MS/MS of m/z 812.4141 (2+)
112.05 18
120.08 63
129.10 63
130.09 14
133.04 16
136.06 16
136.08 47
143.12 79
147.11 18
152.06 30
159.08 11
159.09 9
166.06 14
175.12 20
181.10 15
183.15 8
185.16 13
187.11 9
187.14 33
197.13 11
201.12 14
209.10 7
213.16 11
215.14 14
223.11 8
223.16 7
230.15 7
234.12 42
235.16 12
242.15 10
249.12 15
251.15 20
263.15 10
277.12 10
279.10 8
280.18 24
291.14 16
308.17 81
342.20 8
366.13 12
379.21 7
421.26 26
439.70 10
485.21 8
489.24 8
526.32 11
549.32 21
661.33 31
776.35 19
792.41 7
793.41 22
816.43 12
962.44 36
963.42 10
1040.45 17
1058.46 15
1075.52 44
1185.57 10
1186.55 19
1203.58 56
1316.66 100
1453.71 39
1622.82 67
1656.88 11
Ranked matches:
1) (+57.02)-IHLQLWDTAGQER - 70%
2) IH(+57.02)LQLWDTAGQER - 15%
Organism: Mus musculus
Measured neutral mass: 1622.814 Da
Annotation, assuming the first: 143.12 = a1, 159.09 = imm(W), 175.12 = y1, 223.16 = int. HL-CO, 242.15 = int. LQ, 251.15 = int. HL, 280.18 = a2, 308.17 = b2, 379.21 = int. HLQ, 421.26 = b3, 489.24 = y4, 549.32 = b4, 661.33 = y6, 776.35 = y7, 962.44 = y8, 1075.52 = y9, 1185.57 = y10-H2O, 1186.55 = y10-NH3, 1203.58 = y10, 1316.66 = y11, 1453.71 = y12

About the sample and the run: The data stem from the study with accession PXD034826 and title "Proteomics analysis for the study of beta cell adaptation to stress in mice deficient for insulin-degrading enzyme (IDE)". The biological material was derived from Mus musculus. Sample details: strain: NOD; material: pancreatic islets. The protease here was trypsin. Data were collected on timsTOF. Multiply charged fragments may be listed at their singly charged m/z, since the data were charge-deconvoluted.